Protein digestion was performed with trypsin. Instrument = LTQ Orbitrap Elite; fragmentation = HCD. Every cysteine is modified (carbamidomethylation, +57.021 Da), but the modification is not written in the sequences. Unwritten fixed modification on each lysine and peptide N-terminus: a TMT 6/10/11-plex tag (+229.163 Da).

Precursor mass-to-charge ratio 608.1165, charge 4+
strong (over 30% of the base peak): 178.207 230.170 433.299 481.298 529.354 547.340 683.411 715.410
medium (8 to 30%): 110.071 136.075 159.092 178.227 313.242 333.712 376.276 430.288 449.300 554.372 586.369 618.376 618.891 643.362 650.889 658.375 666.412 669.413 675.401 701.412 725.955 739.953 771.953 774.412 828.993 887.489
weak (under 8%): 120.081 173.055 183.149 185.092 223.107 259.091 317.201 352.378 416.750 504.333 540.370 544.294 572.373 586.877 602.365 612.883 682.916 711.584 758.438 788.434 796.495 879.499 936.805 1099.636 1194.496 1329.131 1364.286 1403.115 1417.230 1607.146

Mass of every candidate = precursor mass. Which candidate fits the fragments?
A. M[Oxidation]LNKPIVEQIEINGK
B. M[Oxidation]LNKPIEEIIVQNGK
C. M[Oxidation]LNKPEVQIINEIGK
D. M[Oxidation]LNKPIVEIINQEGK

Pick B, M[Oxidation]LNKPIEEIIVQNGK.

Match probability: 99%
Annotation:
* 715.410 = b8^2
* 481.298 = b4^2
* 547.340 = y3
* 230.170 = cleaved tag
* 433.299 = y2
* 771.953 = b9^2
* 376.276 = y1
* 650.889 = b7^2
* 658.375 = y4-NH3
* 675.401 = y4
* 586.369 = b6^2